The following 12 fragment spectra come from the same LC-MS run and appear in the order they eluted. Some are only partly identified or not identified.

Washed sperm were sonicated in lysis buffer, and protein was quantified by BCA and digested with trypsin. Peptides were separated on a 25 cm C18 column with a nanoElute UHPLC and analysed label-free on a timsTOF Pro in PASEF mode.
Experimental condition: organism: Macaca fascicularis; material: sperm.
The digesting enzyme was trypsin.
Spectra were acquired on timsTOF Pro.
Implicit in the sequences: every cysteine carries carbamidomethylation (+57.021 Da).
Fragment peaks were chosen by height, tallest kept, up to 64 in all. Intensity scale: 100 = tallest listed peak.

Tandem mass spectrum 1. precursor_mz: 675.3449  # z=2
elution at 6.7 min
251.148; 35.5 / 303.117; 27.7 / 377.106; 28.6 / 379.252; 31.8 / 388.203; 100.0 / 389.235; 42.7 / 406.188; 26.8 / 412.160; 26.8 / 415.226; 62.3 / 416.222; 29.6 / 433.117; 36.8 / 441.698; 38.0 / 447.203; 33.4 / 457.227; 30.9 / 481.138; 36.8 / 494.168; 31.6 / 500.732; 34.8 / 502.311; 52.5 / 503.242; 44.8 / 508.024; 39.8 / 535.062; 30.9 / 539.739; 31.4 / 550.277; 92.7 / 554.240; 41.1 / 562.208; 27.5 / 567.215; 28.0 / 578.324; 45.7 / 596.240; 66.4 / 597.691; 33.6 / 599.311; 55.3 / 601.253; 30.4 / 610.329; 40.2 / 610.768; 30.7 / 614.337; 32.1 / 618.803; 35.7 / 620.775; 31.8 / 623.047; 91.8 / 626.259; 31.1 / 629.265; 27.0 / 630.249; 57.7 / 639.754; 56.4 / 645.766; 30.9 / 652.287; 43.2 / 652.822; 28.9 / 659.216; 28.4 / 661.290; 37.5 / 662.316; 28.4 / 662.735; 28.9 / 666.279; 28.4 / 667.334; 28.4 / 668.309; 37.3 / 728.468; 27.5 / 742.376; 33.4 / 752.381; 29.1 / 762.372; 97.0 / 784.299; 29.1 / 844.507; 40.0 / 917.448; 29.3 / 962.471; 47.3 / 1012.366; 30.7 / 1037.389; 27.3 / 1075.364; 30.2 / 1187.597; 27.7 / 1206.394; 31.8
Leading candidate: LHHSIYPSPGNK, confident
Intensity explained: 21%
Peak assignments:
* 251.148 = b(2)
* 388.203 = b(3)
* 415.226 = y(4)
* 457.227 = b(4)-H2O
* 550.277 = y(10)++
* 599.311 = y(6)
* 618.803 = y(11)++
* 762.372 = y(7)
* 917.448 = b(8)-H2O

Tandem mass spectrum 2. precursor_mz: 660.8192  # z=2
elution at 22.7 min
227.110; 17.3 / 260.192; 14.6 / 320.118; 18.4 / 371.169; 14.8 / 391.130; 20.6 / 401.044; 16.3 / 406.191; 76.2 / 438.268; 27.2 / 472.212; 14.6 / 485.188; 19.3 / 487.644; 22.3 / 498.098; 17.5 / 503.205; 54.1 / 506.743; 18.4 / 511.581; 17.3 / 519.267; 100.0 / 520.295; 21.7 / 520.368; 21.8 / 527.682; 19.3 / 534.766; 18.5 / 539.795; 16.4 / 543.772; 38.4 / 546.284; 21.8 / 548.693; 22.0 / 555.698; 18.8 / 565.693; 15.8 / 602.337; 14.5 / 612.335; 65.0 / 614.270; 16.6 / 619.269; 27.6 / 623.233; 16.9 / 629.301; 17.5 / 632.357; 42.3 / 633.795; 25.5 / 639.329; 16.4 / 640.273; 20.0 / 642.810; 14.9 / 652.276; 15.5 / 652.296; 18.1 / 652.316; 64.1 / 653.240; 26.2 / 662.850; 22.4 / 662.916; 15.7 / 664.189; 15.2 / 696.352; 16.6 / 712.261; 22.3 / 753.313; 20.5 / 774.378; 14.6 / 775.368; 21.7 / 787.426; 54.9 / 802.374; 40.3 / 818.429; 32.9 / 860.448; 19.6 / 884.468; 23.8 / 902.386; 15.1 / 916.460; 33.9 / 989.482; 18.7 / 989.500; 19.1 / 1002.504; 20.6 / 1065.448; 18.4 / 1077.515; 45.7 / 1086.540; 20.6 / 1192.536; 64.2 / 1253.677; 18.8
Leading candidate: KDGSDWILN(deam)GSK, likely
Peak assignments:
* 406.191 = y(4)
* 485.188 = b(5)-H2O
* 503.205 = b(5)
* 506.743 = b(9)-H2O++
* 519.267 = y(5)
* 632.357 = y(6)
* 652.316 = precursor-NH3++
* 802.374 = b(7)
* 818.429 = y(7)
* 1077.515 = y(10)
* 1192.536 = y(11)

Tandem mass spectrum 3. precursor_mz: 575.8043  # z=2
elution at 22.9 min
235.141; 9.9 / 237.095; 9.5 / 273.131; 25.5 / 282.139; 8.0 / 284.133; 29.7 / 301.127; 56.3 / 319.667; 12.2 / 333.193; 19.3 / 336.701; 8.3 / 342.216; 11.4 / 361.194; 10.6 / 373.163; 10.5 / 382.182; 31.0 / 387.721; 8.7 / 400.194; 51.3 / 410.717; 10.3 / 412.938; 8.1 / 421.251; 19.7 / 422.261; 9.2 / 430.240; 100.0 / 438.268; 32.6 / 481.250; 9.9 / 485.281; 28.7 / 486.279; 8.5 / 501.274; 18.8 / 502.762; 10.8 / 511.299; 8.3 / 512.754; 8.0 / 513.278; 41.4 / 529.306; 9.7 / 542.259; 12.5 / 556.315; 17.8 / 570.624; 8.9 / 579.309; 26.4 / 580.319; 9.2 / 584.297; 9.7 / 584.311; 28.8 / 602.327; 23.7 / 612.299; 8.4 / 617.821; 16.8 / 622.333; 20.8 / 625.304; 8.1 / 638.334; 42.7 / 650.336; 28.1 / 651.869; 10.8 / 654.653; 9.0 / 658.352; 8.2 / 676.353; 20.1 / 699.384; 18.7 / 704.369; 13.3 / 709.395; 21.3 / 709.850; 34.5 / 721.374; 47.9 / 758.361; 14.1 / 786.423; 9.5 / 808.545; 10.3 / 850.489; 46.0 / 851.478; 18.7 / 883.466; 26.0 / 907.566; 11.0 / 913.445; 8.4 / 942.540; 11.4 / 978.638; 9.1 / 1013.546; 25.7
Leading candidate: HYVIHAPWK, confident
Intensity explained: 49%
Peak assignments:
* 273.131 = a(2)
* 301.127 = b(2)
* 319.667 = y(5)++
* 333.193 = y(2)
* 361.194 = b(6)++
* 382.182 = b(3)-H2O
* 400.194 = b(3)
* 421.251 = int(VIHA)
* 430.240 = y(3)
* 485.281 = a(4)
* 501.274 = y(4)
* 502.762 = b(8)++
* 513.278 = b(4)
* 638.334 = y(5)
* 650.336 = b(5)
* 721.374 = b(6)
* 850.489 = y(7)
* 1013.546 = y(8)

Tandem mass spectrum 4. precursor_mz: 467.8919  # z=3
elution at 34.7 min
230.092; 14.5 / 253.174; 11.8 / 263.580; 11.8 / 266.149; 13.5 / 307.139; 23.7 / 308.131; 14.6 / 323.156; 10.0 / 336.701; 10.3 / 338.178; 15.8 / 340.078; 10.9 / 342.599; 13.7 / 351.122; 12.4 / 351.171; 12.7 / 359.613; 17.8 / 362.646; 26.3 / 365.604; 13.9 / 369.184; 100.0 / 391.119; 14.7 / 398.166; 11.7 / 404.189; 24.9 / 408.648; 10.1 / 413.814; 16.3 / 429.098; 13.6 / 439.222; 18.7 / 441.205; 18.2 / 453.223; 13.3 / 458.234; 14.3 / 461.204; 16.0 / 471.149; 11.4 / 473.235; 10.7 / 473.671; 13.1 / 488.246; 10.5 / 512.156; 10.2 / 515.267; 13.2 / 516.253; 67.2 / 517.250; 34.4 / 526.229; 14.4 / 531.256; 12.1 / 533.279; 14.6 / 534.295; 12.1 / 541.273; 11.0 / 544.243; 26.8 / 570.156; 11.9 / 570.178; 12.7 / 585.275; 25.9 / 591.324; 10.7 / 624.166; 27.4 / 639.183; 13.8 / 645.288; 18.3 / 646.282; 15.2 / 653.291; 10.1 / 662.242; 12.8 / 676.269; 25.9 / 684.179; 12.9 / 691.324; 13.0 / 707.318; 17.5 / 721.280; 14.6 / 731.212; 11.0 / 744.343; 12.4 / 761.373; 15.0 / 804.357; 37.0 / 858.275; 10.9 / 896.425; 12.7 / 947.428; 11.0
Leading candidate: not identified

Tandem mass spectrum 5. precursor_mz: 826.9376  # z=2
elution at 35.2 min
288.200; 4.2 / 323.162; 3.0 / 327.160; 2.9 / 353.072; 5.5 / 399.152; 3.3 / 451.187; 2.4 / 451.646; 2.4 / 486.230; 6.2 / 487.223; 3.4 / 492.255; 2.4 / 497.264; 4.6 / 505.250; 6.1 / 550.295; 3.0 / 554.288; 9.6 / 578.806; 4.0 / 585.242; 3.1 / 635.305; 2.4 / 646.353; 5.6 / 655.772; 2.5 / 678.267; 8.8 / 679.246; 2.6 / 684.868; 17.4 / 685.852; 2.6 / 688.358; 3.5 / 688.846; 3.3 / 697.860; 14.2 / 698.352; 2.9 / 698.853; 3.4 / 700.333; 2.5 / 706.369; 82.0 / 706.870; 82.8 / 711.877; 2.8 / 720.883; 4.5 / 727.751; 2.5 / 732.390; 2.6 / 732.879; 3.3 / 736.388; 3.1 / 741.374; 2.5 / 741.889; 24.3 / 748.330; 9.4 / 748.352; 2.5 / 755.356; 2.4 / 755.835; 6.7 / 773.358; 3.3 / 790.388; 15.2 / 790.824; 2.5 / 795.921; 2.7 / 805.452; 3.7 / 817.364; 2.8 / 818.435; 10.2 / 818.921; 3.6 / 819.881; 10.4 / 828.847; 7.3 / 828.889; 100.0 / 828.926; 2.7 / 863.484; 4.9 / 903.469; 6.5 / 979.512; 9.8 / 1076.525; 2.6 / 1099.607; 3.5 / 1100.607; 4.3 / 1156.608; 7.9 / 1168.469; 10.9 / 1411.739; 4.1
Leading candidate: GIAPGTGPVINK(carb)GCLR, probable
Intensity explained: 52%
Peak assignments:
* 288.200 = y(2)
* 327.160 = int(APGT)
* 497.264 = b(6)
* 505.250 = y(4)
* 550.295 = y(9)++
* 554.288 = b(7)
* 578.806 = y(10)++
* 697.860 = y(13)-NH3++
* 706.369 = y(13)++
* 706.870 = y(13)++ isotope
* 732.390 = b(9)-H2O
* 732.879 = y(14)-H2O++
* 741.889 = y(14)++
* 773.358 = y(6)-NH3
* 790.388 = y(6)
* 818.435 = precursor-NH3++
* 863.484 = b(10)
* 903.469 = y(7)
* 1099.607 = y(9)
* 1100.607 = y(9) isotope
* 1156.608 = y(10)
* 1411.739 = y(13)

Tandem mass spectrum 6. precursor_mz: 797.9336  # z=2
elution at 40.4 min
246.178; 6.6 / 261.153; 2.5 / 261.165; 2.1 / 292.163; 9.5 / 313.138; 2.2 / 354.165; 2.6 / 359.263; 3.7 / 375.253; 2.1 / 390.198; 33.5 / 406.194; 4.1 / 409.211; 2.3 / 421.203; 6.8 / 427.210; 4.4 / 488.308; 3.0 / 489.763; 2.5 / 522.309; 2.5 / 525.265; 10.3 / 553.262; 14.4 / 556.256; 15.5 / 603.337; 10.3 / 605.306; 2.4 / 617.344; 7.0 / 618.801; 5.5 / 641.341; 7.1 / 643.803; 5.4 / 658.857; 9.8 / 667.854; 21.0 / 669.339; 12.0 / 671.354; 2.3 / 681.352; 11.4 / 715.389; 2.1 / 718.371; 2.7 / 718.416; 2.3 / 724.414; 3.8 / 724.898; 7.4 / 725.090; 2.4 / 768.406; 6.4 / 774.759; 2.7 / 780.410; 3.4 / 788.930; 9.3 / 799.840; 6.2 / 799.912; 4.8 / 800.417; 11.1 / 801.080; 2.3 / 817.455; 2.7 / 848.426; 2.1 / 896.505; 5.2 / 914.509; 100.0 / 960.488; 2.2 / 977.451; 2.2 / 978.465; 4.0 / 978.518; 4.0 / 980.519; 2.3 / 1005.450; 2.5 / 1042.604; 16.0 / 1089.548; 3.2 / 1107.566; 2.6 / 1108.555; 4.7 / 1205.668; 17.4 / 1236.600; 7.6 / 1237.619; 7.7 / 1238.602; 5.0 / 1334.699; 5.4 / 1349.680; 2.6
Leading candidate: FLEYKPTVEEIVK, confident
Intensity explained: 77%
Peak assignments:
* 246.178 = y(2)
* 261.153 = b(2)
* 292.163 = int(YK)
* 359.263 = y(3)
* 390.198 = b(3)
* 406.194 = int(LEY)
* 421.203 = int(EYK)
* 488.308 = y(4)
* 489.763 = b(8)++
* 525.265 = a(4)
* 553.262 = b(4)
* 556.256 = int(PTVEE)
* 603.337 = y(10)++
* 617.344 = y(5)
* 618.801 = b(10)++
* 658.857 = y(11)-H2O++
* 667.854 = y(11)++
* 669.339 = int(PTVEEI)
* 681.352 = b(5)
* 715.389 = y(12)-H2O++
* 788.930 = precursor-H2O++
* 800.417 = y(7)-NH3
* 817.455 = y(7)
* 896.505 = y(8)-H2O
* 914.509 = y(8)
* 978.518 = b(8)
* 1042.604 = y(9)
* 1089.548 = b(9)-H2O
* 1107.566 = b(9)
* 1205.668 = y(10)
* 1236.600 = b(10)
* 1334.699 = y(11)
* 1349.680 = b(11)

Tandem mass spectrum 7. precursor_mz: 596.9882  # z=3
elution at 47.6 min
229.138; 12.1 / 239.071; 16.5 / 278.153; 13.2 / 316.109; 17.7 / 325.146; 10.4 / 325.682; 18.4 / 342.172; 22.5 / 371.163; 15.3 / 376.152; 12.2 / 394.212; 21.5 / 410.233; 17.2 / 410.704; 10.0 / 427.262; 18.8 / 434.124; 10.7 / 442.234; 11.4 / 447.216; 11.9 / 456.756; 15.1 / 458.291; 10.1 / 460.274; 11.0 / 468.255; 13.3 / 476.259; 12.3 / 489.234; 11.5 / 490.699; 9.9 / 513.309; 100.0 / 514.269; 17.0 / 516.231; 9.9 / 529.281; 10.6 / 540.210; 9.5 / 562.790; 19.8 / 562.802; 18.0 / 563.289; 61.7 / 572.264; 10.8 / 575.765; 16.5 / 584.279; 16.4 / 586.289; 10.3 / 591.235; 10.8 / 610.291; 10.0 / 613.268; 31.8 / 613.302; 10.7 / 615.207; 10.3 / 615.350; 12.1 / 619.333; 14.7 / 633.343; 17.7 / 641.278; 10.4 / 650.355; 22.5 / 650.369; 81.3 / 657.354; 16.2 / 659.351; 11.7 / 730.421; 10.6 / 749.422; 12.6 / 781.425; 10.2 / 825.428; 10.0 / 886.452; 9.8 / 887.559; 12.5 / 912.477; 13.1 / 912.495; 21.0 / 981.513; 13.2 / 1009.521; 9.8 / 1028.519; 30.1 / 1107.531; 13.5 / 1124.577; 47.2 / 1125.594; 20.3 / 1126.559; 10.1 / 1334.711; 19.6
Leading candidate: LNNLPLPDYVHPQLR, confident
Intensity explained: 40%
Peak assignments:
* 325.146 = b(3)-NH3
* 325.682 = y(5)++
* 342.172 = b(3)
* 456.756 = y(7)++
* 476.259 = int(HPQL)
* 489.234 = int(LPDY)
* 513.309 = y(4)
* 514.269 = y(8)++
* 562.790 = y(9)++
* 619.333 = y(10)++
* 633.343 = y(5)-NH3
* 650.369 = y(5)
* 659.351 = y(11)-NH3++
* 781.425 = y(13)++
* 912.495 = y(7)
* 1009.521 = y(8)-H2O
* 1124.577 = y(9)
* 1334.711 = y(11)

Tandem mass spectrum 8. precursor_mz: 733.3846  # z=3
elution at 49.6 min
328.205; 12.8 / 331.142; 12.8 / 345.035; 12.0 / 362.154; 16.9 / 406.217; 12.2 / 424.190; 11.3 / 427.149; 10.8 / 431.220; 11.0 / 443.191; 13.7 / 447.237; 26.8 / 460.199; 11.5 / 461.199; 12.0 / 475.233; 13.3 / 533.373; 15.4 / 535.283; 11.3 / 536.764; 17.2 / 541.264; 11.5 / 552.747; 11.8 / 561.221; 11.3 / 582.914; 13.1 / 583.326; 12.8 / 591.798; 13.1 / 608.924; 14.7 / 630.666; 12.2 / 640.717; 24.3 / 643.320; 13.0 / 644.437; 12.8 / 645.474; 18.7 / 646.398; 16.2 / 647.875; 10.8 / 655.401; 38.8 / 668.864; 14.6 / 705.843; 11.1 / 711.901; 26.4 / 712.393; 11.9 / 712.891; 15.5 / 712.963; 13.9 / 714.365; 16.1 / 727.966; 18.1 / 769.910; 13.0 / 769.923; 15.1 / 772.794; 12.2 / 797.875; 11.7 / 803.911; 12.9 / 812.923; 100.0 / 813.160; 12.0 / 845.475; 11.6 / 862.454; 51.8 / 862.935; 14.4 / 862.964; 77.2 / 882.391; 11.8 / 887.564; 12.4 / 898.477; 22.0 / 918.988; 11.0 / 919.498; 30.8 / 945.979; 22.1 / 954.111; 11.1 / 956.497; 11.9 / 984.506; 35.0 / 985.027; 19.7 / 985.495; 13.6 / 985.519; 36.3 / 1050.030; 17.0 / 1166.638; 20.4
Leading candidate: VMMLVSDEKPGIGGEPLLGQK, probable
Intensity explained: 35%
Peak assignments:
* 328.205 = y(6)++
* 362.154 = b(3)
* 447.237 = a(4)
* 460.199 = int(SDEK)
* 475.233 = b(4)
* 583.326 = y(12)++
* 643.320 = b(6)-H2O
* 655.401 = y(6)
* 711.901 = y(14)++
* 803.911 = y(16)-H2O++
* 812.923 = y(16)++
* 862.454 = y(17)++
* 898.477 = y(9)
* 918.988 = y(18)++
* 984.506 = y(19)++
* 1050.030 = y(20)++

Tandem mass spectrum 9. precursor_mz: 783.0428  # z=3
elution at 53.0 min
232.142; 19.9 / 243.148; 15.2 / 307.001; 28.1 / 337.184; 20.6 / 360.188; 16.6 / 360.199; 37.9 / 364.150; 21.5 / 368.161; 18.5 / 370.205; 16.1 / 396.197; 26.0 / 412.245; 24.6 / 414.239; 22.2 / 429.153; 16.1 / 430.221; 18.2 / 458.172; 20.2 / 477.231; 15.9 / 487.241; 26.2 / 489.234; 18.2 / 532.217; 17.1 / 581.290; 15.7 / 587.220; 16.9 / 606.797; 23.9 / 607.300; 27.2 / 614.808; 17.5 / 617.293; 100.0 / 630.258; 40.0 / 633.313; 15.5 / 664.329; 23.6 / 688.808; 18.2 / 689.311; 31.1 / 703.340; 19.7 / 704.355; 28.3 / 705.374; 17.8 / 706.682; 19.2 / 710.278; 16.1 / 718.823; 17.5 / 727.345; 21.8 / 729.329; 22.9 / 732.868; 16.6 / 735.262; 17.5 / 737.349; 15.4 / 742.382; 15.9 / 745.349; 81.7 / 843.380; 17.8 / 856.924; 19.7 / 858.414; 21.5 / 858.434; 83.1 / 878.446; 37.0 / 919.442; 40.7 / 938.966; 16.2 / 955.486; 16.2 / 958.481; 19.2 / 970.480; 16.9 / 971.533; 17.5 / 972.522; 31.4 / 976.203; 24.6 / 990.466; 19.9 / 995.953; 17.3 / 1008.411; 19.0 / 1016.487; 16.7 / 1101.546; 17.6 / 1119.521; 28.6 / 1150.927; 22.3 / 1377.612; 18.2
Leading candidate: QVLYEASQAEQELLQQEQGR, confident
Intensity explained: 39%
Peak assignments:
* 232.142 = y(2)
* 360.199 = y(3)
* 370.205 = int(LQQ)
* 477.231 = int(LYEA)
* 487.241 = b(4)-NH3
* 489.234 = y(4)
* 614.808 = y(10)++
* 617.293 = y(5)
* 633.313 = b(5)
* 704.355 = b(6)
* 727.345 = y(6)-H2O
* 745.349 = y(6)
* 858.434 = y(7)
* 919.442 = b(8)
* 971.533 = y(8)
* 990.466 = b(9)
* 1101.546 = y(19)-NH3++
* 1119.521 = b(10)

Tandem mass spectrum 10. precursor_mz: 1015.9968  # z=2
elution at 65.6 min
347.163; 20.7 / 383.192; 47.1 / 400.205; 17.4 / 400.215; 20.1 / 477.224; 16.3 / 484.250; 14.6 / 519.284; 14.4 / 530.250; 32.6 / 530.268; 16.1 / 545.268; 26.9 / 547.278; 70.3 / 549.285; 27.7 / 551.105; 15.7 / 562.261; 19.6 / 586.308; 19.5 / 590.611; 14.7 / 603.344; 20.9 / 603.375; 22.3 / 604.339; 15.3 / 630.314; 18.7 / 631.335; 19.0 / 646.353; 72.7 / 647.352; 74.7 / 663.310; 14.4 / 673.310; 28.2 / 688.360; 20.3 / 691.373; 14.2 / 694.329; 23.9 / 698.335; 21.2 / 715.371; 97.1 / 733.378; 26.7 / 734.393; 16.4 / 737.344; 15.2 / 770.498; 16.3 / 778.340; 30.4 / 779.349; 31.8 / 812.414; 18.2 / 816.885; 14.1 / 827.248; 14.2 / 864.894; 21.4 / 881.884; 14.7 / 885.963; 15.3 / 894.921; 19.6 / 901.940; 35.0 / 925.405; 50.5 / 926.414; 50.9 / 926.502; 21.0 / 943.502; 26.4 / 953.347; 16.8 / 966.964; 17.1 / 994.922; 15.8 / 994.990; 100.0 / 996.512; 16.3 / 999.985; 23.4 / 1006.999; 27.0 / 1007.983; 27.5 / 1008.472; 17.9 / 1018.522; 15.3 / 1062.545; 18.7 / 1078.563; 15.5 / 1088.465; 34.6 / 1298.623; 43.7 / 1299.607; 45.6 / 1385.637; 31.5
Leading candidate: VEK(carb)FVSPLYFTDCNLR, unlikely
Peak assignments:
* 383.192 = b(3)-NH3
* 400.215 = b(3)
* 519.284 = a(4)
* 530.250 = b(4)-NH3
* 545.268 = b(9)-NH3++
* 547.278 = b(4)
* 562.261 = y(4)
* 646.353 = b(5)
* 715.371 = b(6)-H2O
* 733.378 = b(6)
* 737.344 = int(PLYFTD)
* 778.340 = y(6)
* 812.414 = b(7)-H2O
* 901.940 = y(14)++
* 925.405 = y(7)
* 926.414 = y(7) isotope
* 926.502 = b(8)-NH3
* 943.502 = b(8)
* 1006.999 = precursor-H2O++
* 1088.465 = y(8)
* 1298.623 = y(10)
* 1385.637 = y(11)

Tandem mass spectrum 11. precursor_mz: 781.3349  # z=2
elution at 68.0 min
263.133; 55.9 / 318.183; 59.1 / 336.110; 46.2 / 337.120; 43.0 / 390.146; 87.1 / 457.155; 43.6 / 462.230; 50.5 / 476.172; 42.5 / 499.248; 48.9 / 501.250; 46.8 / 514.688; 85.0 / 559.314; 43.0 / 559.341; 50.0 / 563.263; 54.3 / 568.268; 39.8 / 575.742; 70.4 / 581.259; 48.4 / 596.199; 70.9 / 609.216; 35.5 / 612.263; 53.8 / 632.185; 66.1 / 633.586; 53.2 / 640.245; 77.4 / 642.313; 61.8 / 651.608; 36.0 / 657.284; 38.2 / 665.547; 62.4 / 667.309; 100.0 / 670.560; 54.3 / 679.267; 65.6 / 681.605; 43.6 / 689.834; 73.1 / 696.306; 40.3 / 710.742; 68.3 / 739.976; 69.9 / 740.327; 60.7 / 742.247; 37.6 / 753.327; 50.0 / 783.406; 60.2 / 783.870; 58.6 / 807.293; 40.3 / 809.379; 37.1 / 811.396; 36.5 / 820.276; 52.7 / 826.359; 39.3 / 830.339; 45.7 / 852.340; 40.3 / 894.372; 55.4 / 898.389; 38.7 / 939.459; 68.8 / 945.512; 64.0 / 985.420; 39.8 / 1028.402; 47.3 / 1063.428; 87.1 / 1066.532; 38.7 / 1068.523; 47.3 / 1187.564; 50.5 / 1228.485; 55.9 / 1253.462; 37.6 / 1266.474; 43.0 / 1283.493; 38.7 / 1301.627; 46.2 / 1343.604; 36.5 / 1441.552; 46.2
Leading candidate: INENADGSFDYGLF, possible
Peak assignments:
* 318.183 = y(3)-H2O
* 499.248 = y(4)
* 640.245 = b(6)-NH3
* 657.284 = b(6)
* 696.306 = b(7)-H2O
* 1063.428 = b(10)
* 1266.474 = b(12)-NH3
* 1283.493 = b(12)

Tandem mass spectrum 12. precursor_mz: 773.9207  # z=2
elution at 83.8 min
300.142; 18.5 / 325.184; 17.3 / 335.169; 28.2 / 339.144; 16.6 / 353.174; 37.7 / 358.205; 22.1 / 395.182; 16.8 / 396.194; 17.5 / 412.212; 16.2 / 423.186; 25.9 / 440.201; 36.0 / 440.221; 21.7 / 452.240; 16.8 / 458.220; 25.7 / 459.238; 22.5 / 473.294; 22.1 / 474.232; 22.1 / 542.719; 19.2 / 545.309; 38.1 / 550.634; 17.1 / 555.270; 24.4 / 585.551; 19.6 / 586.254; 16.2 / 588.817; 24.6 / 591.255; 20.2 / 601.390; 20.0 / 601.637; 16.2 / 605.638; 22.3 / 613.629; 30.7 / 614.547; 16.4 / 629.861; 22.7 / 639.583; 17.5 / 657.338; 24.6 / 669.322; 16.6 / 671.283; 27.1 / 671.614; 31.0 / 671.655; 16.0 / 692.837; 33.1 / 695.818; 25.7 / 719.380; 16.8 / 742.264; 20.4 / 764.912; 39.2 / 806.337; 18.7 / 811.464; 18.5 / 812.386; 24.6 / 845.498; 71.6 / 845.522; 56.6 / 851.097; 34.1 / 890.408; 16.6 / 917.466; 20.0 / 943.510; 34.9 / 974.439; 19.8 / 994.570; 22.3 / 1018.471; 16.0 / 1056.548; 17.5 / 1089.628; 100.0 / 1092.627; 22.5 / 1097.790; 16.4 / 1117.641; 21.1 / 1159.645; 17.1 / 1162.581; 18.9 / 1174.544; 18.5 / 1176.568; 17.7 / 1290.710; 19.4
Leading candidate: EQLSPFPFDLLLK, possible
Peak assignments:
* 353.174 = b(3)-H2O
* 440.221 = b(4)-H2O
* 458.220 = b(4)
* 545.309 = y(9)++
* 555.270 = b(5)
* 601.390 = y(5)
* 764.912 = precursor-H2O++
* 845.522 = y(7)
* 1089.628 = y(9)
* 1159.645 = y(10)-NH3